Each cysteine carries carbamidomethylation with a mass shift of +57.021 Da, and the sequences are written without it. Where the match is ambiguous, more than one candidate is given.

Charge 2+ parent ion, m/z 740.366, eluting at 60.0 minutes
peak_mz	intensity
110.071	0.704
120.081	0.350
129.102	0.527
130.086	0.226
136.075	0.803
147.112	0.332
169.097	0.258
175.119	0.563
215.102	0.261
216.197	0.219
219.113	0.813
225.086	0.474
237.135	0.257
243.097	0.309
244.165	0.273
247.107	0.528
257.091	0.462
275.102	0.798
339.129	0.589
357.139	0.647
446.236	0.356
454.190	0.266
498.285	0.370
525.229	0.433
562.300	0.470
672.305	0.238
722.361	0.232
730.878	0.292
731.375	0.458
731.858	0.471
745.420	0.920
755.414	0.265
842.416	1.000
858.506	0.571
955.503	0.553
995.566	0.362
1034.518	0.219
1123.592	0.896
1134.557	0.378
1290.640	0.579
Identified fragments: {"y(1)": 147.112, "y(5)": 672.305, "y(7)": 842.416, "y(8)": 955.503, "y(10)": 1123.592, "y(10)++": 562.300, "b(2)": 243.097, "b(3)": 357.139, "b(4)": 454.190, "b(5)": 525.229, "y(1)-H2O": 129.102, "y(1)-NH3": 130.086, "b(2)-H2O": 225.086, "b(3)-H2O": 339.129, "a(2)": 215.102, "p-NH3++": 731.858, "int(PA)": 169.097, "imm(H)": 110.071}
Proposed peptide: (+26)-ESNPALGIDCLHK, fairly confident
Modifications: an acetaldehyde adduct on the N-terminus; Cleavages seen: 7 of 12; Source protein: T-complex protein 1 subunit epsilon (Cct5, P80316); Residues: 484-496; Order taken from the database: E1-S2, G7-I8, D9-H12

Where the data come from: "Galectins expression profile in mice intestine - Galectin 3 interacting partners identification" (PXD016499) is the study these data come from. Taxon: Mus musculus. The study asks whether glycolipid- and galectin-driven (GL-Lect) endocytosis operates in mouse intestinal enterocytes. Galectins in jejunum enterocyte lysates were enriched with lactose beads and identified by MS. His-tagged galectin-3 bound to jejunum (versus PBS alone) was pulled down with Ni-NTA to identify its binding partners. The sample: strain: C57BL/6; material: jejunum enterocytes. The protein sample was treated with trypsin for digestion. The data were collected using HCD fragmentation.